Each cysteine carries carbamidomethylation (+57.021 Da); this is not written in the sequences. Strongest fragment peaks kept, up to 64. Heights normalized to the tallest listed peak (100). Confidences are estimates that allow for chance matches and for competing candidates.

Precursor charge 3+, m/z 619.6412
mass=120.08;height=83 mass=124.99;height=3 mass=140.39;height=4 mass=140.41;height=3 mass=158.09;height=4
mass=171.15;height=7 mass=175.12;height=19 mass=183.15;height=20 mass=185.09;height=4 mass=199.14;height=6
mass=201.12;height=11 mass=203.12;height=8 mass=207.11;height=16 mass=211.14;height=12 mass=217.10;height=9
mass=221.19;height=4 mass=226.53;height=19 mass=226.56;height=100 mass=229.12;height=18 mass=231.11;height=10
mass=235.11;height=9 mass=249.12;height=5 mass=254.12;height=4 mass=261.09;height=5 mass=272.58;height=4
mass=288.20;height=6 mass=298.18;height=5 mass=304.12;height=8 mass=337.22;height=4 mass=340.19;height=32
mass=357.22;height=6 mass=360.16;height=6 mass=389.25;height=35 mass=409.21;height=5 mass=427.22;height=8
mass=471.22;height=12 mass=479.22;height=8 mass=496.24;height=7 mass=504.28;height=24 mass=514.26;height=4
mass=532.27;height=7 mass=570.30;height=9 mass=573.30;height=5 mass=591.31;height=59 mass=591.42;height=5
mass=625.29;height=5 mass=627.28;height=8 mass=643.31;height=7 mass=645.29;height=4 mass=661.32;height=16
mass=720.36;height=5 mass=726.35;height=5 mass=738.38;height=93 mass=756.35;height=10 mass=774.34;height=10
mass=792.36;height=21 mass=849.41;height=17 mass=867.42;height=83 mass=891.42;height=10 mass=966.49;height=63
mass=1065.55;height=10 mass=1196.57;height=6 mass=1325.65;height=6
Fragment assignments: y1 +R at 175.12; y2 +L at 288.20; y3 +T at 389.25; y4 +D at 504.28; y5 +S at 591.31; y6 +F at 738.38; y7 +E at 867.42; y8 +V at 966.49; y9 +V at 1065.55; y11 +EM at 1325.65; b2 +FS at 235.11; b5 +SPI at 532.27; b6 +E at 661.32; b7 +M at 792.36; b8 +V at 891.42; y1-NH3 at 158.09; y5-H2O at 573.30; y6-H2O at 720.36; y7-H2O at 849.41; b2-H2O at 217.10; b3-H2O at 304.12; b6-H2O at 643.31; b7-H2O at 774.34; a2 at 207.11; int VV-CO at 171.15; int PI-CO at 183.15; int SP at 185.09; int VV at 199.14; int VE-CO at 201.12; int MV-CO at 203.12; int PI at 211.14; int VE at 229.12; int MV at 231.11; int EM at 261.09; int SPI at 298.18; int PIE at 340.19; int EMV at 360.16; int SPIE at 427.22; int PIEM at 471.22; int PIEMV at 570.30; Imm-F at 120.08
Sequence: FSSPIEMVVEFSDTLR
Conf.: confident
Mods: none
Elemental formula: C83H129N19O27S
Monoisotopic mass: 1855.9026 Da
Precursor error: -0.4 ppm
Bonds covered: 12 of 15
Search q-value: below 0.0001
Source protein: D-aminopeptidase (Ferpe_2064, H9UF17)
Protein positions: 218-233

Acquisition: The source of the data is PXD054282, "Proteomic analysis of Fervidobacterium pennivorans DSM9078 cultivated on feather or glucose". The origin of the sample is Fervidobacterium pennivorans DSM 9078. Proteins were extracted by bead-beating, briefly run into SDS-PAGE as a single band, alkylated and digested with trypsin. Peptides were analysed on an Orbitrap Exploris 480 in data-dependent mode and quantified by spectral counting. Experimental condition: strain: DSM 9078; genome: CP003260. Proteins were cut into peptides with trypsin. The mass spectrometer used for acquisition was Orbitrap Exploris 480.